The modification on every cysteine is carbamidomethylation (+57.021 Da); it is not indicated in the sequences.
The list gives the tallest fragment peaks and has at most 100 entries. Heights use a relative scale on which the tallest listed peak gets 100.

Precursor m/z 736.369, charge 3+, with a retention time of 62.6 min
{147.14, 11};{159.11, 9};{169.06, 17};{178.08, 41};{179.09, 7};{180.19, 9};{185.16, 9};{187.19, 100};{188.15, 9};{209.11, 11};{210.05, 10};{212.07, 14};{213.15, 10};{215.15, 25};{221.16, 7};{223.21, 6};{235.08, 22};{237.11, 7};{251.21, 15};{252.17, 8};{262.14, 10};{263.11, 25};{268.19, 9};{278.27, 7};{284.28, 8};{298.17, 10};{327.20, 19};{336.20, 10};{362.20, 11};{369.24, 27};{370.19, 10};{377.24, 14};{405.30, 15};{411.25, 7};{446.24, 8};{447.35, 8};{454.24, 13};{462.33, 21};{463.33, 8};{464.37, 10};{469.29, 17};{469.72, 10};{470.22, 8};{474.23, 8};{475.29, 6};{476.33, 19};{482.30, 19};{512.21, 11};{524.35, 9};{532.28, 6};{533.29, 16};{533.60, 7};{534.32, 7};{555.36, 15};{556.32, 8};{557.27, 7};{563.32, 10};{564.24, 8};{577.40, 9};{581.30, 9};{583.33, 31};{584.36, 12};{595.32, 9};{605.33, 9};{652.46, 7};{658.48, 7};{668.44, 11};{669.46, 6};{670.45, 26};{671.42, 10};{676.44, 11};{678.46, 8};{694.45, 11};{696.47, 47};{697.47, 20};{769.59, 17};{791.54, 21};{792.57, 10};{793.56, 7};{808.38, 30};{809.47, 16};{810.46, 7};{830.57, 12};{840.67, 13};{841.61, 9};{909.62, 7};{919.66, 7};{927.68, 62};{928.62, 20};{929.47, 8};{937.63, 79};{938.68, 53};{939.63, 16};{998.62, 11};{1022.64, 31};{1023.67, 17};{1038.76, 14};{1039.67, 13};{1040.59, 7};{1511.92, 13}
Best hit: TLACHLPNDFTPAVHASLDK (99%)
Mods: only the fixed ones; Chemical formula: C97H151N27O30S; Calculated monoisotopic mass: 2206.0841 Da; Share of listed intensity explained: 43%; Bond coverage: 14 of 19; Cleavage: one end was not made by the enzyme; Order not fixed by the main ion series: T1-L2, A3-C4, P7-N8, A13-V14, S17-L18
Annotated peaks:
147.14	y1+
187.19	a2+
215.15	b2+
262.14	y2+
268.19	b3-H2O+
446.24	b4+
454.24	b8++
462.33	y4+
463.33	y4+ iso1
533.29	y5+
555.36	a5+
583.33	b5+
584.36	b5+ iso1
652.46	y6-H2O+
668.44	a6+
670.45	y6+
671.42	y6+ iso1
678.46	b6-H2O+
696.47	b6+
697.47	b6+ iso1
769.59	y7+ or b14++
840.67	y8+
841.61	y8+ iso1
919.66	y9-H2O+
937.63	y9+
938.68	y9+ iso1
1022.64	b9+
1023.67	b9+ iso1
1038.76	y10+
1511.92	y14+

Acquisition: Proteins were cut into peptides with trypsin. The data were collected using HCD fragmentation. Expect fragment mass errors of up to 0.5 m/z.